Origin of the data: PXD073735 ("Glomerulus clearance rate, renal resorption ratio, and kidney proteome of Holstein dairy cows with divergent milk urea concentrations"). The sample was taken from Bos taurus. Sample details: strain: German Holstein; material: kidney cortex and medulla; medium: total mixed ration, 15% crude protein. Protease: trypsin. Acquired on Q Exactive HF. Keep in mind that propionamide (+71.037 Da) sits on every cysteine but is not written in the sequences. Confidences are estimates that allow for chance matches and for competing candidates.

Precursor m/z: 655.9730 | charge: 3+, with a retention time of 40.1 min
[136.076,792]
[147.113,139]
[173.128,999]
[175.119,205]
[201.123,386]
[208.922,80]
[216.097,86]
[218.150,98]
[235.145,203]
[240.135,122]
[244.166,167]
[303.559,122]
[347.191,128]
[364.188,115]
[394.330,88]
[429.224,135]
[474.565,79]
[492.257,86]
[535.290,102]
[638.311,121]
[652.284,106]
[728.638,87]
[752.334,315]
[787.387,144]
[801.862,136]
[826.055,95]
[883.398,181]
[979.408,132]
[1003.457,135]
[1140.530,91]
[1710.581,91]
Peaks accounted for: y2 218.150 | y3 347.191 | y7 787.387 | y9 1003.457 | y10 1140.530 | y11(2+) 652.284 | y13(2+) 752.334 | y14(2+) 801.862 | y15(2+) 883.398 | b2 201.123 | b3 364.188 | a2 173.128 | imm(Y) 136.076
Possible peptides: {"SLYVAEYHSEPVEDEKA": "99%"}
Monoisotopic mass: 1964.9004 Da
Precursor mass error: -1.6 ppm
Matched intensity: 63%
Species: Bos taurus
Neutral mass: 1964.897 Da